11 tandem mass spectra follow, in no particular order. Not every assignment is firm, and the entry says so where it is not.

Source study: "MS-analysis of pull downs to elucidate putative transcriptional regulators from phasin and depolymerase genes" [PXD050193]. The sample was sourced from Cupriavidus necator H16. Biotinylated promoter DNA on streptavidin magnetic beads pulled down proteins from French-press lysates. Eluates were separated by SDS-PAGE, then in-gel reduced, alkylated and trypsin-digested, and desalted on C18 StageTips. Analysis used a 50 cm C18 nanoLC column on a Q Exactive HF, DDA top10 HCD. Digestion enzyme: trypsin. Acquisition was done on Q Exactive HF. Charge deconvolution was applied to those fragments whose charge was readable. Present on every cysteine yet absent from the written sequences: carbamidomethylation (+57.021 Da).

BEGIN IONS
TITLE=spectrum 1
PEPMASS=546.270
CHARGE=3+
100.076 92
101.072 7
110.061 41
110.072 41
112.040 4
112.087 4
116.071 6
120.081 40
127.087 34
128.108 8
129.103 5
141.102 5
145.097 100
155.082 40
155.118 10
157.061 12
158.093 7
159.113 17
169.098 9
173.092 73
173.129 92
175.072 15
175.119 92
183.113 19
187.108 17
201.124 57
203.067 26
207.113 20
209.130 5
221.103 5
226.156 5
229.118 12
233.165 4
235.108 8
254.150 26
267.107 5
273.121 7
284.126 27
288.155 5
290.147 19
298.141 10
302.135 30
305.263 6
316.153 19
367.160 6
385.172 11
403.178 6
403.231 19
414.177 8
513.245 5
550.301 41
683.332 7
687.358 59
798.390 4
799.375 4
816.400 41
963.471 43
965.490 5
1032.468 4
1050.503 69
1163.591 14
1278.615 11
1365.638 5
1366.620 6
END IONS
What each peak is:
175.12  y1
290.15  y2
403.23  y3
550.30  y4
687.36  y5
816.40  y6
963.47  y7
1050.50  y8
1163.59  y9
1278.62  y10
1365.64  y11
683.33  y11²⁺
173.09  b2
158.09  y1-NH3
273.12  y2-NH3
798.39  y6-H2O
799.38  y6-NH3
155.08  b2-H2O
254.15  b3-H2O
145.10  a2
159.11  int(VS-CO)
169.10  int(VS-H2O)
173.13  int(TV-CO)
175.07  int(SD-CO)
183.11  int(TV-H2O)
187.11  int(VS)
201.12  int(TV)
203.07  int(SD)
207.11  int(SF-CO)
229.12  int(DL)
235.11  int(SF)
267.11  int(EH)
284.13  int(VSD-H2O)
288.16  int(TVS)
298.14  int(SDL-H2O)
302.14  int(VSD)
316.15  int(SDL)
414.18  int(FEH)
513.25  int(HFID)
110.07  immonium H
112.09  immonium R-NH3
120.08  immonium F
Plausible peptides:
#1 ATVSDLSFEHFIDR (secure, 99%)

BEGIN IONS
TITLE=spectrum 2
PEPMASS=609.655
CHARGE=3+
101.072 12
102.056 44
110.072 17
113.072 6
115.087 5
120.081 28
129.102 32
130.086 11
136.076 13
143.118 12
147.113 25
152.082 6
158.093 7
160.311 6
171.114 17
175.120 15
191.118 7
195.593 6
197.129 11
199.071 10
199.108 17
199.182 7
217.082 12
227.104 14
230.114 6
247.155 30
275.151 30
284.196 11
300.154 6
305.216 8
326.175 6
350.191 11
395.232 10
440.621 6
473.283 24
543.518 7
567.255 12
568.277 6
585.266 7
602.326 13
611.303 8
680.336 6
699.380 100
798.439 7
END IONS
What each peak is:
175.12  y1
473.28  y4
602.33  y5
699.38  y6
350.19  y6²⁺
798.44  y7
171.11  b2
284.20  b3
158.09  y1-NH3
143.12  a2
101.07  immonium Q
102.06  immonium E
Plausible peptides:
#1 VALLETGDTEVPEVQAR (probable, 90%)

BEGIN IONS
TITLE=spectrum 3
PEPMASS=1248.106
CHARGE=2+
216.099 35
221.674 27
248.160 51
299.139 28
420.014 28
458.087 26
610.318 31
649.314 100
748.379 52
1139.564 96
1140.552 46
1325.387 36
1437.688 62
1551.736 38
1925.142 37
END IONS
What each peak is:
248.16  y2
649.31  y6
748.38  y7
1139.56  y10
1437.69  y13
1551.74  y14
610.32  b6-H2O
Plausible peptides:
#1 ATLDNINTTNPSNPFFVSQGETK (probable, 90%)

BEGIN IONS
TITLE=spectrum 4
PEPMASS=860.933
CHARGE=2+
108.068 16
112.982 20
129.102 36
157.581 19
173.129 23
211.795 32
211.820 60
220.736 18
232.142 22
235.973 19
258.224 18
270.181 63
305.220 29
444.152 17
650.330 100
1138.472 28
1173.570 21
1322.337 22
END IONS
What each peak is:
232.14  y2
650.33  y6
1138.47  y10
270.18  b3
Plausible peptides:
#1 LGVLTVEM(ox)PDPTGYGR (probable, 90%)

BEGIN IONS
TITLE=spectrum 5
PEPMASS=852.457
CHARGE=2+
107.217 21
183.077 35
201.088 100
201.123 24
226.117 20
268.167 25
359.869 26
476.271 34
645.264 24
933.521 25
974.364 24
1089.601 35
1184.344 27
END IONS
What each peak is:
476.27  y4
933.52  y9
1089.60  y11
201.09  b2
183.08  b2-H2O
201.12  int(LS)
Plausible peptides:
#1 EALSDVGVSGITVTEVK (probable, 90%)

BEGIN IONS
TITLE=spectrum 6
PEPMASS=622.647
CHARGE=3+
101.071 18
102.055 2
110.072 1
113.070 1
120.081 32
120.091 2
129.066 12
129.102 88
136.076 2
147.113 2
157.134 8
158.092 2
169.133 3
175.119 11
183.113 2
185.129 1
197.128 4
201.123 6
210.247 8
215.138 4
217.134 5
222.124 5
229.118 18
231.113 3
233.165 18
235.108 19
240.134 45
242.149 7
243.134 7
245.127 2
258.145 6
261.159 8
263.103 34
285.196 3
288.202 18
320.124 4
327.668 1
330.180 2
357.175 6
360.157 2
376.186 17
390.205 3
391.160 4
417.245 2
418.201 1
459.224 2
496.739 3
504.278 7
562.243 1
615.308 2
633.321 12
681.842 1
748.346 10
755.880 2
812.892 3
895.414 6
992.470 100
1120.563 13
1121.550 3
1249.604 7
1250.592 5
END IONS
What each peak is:
175.12  y1
288.20  y2
417.25  y3
504.28  y4
633.32  y5
748.35  y6
895.41  y7
992.47  y8
496.74  y8²⁺
1120.56  y9
1249.60  y10
812.89  y13²⁺
129.07  b2
242.15  b3
357.18  b4
681.84  b12²⁺
158.09  y1-NH3
615.31  y5-H2O
101.07  a2
157.13  int(AI-CO)
185.13  int(AI)
201.12  int(ID-CO)
215.14  int(IE-CO)
217.13  int(PF-CO)
229.12  int(ID)
233.17  int(FI-CO)
235.11  int(DF-CO)
240.13  int(EK-H2O)
243.13  int(IE)
245.13  int(PF)
258.15  int(EK)
261.16  int(FI)
263.10  int(DF)
360.16  int(PFD)
376.19  int(IDF)
390.21  int(FIE)
102.06  immonium E
120.08  immonium F
Plausible peptides:
#1 GAIDFIEKPFDESELR (secure, 99%)

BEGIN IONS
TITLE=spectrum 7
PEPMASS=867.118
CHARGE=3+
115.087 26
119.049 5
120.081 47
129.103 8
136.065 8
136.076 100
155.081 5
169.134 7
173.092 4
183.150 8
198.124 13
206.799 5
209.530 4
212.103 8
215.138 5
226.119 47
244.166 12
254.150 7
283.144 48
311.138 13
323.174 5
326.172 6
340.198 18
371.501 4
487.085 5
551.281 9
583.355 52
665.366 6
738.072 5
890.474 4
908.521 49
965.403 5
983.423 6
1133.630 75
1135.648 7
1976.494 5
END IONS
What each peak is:
244.17  y2
583.36  y5
908.52  y8
1133.63  y10
311.14  b2
983.42  b8
129.10  y1-H2O
965.40  b8-H2O
283.14  a2
155.08  int(AT-H2O)
173.09  int(AT)
198.12  int(PQ-CO)
212.10  int(PN)
215.14  int(LT)
226.12  int(PQ)
323.17  int(PQP)
326.17  int(PID)
340.20  int(PNK)
551.28  int(PQPID)
665.37  int(PIDPNK)
120.08  immonium F
136.08  immonium Y
Plausible peptides:
#1 YFNDDNLTVATLVPQPIDPNKPK (probable, 90%)

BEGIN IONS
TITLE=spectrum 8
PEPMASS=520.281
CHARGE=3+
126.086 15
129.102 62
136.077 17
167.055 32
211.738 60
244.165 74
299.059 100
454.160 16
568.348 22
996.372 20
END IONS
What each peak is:
244.17  y2
568.35  b6
129.10  y1-H2O
136.08  immonium Y
Plausible peptides:
#1 KPASALPPKYM(ox)DPK (uncertain, 60%)

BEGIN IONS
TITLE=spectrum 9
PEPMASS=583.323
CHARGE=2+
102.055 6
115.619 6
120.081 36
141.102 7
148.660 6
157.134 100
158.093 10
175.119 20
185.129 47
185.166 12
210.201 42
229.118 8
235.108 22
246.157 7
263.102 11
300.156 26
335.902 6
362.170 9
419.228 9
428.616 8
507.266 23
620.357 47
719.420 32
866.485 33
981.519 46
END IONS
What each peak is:
175.12  y1
246.16  y2
507.27  y4
620.36  y5
719.42  y6
866.49  y7
981.52  y8
185.13  b2
300.16  b3
158.09  y1-NH3
157.13  a2
229.12  int(LD)
235.11  int(DF-CO)
263.10  int(DF)
362.17  int(DFV)
120.08  immonium F
Plausible peptides:
#1 ALDFVLNFAR (secure, 99%)

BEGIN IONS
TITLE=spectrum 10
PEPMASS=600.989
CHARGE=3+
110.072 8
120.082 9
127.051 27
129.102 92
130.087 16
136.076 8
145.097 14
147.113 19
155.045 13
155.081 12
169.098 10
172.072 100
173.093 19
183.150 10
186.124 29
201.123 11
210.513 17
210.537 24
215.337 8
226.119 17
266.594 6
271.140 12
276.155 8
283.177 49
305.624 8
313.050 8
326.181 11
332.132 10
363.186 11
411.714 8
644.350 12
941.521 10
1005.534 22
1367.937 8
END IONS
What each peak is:
147.11  y1
276.16  y2
363.19  y3
1005.53  y9
644.35  y12²⁺
172.07  b2
271.14  b3
129.10  y1-H2O
130.09  y1-NH3
173.09  y3-H2O²⁺
155.05  b2-NH3
226.12  int(APG)
283.18  int(PGK)
Plausible peptides:
#1 GNVTAAPGKPSM(ox)LVVSEK (probable, 90%)

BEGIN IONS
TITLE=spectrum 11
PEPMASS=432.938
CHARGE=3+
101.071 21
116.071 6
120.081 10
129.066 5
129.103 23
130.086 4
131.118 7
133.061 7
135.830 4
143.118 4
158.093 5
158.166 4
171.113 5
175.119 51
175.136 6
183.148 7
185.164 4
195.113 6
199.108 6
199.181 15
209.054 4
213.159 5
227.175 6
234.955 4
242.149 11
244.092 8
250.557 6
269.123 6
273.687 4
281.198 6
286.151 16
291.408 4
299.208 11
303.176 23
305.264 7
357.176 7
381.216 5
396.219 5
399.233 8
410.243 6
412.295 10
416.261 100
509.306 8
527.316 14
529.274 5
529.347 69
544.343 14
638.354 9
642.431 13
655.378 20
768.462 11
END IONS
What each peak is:
175.12  y1
303.18  y2
416.26  y3
529.35  y4
642.43  y5
299.21  b3
412.30  b4
527.32  b5
655.38  b6
768.46  b7
158.09  y1-NH3
286.15  y2-NH3
399.23  y3-NH3
281.20  b3-H2O
509.31  b5-H2O
638.35  b6-NH3
143.12  int(AV-CO)
171.11  int(AV)
185.16  int(VL-CO)
199.18  int(LI-CO)
213.16  int(VL)
227.18  int(LI)
242.15  int(QL)
244.09  int(DQ)
357.18  int(LDQ)
101.07  immonium Q
Plausible peptides:
#1 KAVLDQLILQR (secure, 99%)